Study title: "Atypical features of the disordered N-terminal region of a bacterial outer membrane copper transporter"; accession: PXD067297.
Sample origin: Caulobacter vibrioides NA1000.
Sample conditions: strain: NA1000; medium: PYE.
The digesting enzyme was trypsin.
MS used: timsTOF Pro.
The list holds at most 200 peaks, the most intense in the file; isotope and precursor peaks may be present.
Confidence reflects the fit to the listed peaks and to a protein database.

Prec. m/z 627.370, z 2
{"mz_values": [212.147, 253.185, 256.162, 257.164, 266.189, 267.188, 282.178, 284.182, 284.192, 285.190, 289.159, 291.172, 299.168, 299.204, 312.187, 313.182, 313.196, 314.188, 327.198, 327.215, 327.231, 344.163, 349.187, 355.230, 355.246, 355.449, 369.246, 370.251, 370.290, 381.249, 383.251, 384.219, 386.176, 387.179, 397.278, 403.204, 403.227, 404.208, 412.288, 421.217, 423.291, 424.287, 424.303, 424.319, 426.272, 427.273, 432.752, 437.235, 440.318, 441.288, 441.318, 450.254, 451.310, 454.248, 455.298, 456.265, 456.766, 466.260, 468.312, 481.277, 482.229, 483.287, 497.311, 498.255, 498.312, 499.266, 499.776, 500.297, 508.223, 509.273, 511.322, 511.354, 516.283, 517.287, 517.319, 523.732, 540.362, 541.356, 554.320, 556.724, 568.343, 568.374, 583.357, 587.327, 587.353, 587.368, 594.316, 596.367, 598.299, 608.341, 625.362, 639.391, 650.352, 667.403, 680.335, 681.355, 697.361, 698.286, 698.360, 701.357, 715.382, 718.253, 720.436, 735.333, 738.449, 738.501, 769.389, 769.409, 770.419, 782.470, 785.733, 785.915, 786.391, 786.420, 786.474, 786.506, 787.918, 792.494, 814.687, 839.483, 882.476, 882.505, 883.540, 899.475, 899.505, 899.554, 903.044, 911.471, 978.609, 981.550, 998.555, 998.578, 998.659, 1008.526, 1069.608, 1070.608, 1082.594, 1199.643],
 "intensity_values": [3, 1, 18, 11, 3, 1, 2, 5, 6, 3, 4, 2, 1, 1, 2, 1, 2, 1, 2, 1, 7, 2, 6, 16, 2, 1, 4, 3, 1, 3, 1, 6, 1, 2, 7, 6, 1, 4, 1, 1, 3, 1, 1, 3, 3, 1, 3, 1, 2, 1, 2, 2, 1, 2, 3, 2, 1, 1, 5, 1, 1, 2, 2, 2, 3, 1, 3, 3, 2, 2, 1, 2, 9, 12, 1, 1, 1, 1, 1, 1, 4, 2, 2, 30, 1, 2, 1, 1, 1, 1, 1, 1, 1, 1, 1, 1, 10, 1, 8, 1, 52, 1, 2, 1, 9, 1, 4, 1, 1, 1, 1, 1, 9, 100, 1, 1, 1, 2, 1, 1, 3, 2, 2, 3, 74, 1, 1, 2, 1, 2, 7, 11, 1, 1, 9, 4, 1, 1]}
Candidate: ALAVLAQALNGGR
Certainty: 99%
Mods: none; Molecular formula: C54H96N18O16; Calculated mass: 1252.7252 Da; Bond coverage: 9 of 12; Source protein: 5-methyltetrahydropteroyltriglutamate--homocysteine methyltransferase (metE, Q9AAW1); Residues: 376-388; Measured neutral mass: 1252.725 Da; Peptide ends: one end was not made by the enzyme; Stretches of unproven order: A1-L2, G11-R13
Peak identities: 256.16 b3, 289.16 y3, 299.17 internal ALN, 355.23 b4, 386.18 y4-NH3, 397.28 internal LAVL, 403.20 y4, 404.21 y4 M+1, 450.25 y9++, 468.31 b5, 499.27 y5-NH3, 516.28 y5, 587.33 y6, 667.40 b7, 715.38 y7, 720.44 b8-H2O, 738.45 b8, 769.39 y8-NH3, 786.42 y8, 882.48 y9-NH3, 899.51 y9, 981.55 y10-NH3, 998.58 y10, 1069.61 y11, 1070.61 y11 M+1